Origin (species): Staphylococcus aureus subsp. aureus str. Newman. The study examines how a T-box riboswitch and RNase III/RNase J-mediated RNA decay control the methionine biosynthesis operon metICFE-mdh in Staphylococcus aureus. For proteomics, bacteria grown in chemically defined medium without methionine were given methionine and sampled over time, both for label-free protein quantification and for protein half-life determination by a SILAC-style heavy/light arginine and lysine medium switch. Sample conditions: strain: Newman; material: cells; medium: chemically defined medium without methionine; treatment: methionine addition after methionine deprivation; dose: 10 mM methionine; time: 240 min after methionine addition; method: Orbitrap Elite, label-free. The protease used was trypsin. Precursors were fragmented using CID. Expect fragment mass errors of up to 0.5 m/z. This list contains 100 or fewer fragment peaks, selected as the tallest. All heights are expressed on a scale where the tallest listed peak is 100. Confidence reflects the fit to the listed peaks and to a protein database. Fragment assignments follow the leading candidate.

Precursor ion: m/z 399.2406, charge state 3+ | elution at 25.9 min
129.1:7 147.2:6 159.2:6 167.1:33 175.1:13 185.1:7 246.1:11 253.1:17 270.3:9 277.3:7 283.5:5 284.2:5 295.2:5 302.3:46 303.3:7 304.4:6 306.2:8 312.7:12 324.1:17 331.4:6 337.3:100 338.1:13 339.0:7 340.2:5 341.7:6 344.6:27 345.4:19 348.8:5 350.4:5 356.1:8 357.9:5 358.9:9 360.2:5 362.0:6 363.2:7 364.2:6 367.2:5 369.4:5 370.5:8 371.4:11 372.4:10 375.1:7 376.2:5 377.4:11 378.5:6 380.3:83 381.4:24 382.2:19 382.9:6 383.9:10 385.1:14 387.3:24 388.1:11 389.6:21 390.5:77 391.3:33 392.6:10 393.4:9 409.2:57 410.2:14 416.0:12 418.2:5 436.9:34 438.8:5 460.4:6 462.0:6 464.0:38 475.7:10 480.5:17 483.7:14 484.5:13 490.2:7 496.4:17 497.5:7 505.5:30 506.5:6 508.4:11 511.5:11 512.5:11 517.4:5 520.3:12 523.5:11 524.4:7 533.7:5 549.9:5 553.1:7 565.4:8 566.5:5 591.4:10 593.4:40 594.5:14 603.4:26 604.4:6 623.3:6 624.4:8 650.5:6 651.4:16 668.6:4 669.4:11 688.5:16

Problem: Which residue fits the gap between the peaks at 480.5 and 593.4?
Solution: The interval measures 112.9 and matches leucine or isoleucine (L/I), residue mass 113.1.

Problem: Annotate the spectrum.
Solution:
- 409.2: y3
- 302.3: y4^2
- 593.4: b5
- 464.0: y7^2
- 603.4: y4
- 480.5: b4
- 594.5: b5 13C
- 410.2: y3 13C
- 175.1: y1
- 511.5: b8^2
- 246.1: y2
- 270.3: b2
- 358.9: y5^2
- 604.4: y4 13C

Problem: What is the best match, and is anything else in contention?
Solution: LRPLLH[Carbamidomethyl]YAR
How sure: 0.90
Other contenders: none

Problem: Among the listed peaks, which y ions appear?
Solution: y1, y2, y3, y4, y5 and y7.

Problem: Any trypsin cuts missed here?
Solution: No missed cleavages.